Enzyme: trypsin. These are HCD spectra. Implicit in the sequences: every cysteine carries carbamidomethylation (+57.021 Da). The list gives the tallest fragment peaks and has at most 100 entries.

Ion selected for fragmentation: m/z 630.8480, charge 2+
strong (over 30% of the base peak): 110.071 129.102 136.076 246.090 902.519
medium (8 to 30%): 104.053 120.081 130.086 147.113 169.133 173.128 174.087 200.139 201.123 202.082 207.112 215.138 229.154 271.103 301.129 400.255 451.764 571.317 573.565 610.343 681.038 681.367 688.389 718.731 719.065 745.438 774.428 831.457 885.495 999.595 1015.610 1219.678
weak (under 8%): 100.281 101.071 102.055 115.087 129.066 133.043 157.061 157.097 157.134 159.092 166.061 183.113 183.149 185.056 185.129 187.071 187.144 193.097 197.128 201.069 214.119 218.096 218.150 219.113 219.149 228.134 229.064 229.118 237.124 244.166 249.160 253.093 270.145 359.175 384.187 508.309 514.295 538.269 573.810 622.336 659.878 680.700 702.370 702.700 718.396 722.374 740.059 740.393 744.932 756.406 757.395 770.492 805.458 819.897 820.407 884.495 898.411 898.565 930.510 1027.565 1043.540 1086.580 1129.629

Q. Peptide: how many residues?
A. 11 residues.

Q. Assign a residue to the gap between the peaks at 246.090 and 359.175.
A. With a residue mass of 113.084, leucine or isoleucine (L/I) matches the gap of 113.085.

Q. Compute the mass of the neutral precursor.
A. 1259.681 Da, obtained as 2 × (m/z − 1.00728).

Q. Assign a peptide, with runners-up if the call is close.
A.
1. MNIPFRIGNAK	99%

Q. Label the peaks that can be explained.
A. 147.113 is y1 | 218.150 is y2 | 805.458 is y7 | 902.519 is y8 | 451.764 is y8++ | 1015.610 is y9 | 508.309 is y9++ | 246.090 is b2 | 359.175 is b3 | 1043.540 is b9 | 129.102 is y1-H2O | 130.086 is y1-NH3 | 200.139 is y2-H2O | 201.123 is y2-NH3 | 885.495 is y8-NH3 | 229.064 is b2-NH3 | 218.096 is a2 | 622.336 is precursor-NH3++ | 104.053 is immonium M | 120.081 is immonium F

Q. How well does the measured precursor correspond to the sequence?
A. The calculated m/z equals 630.8477; accordingly, the error equals +0.5 ppm.

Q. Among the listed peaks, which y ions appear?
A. y1, y2, y7, y8 and y9.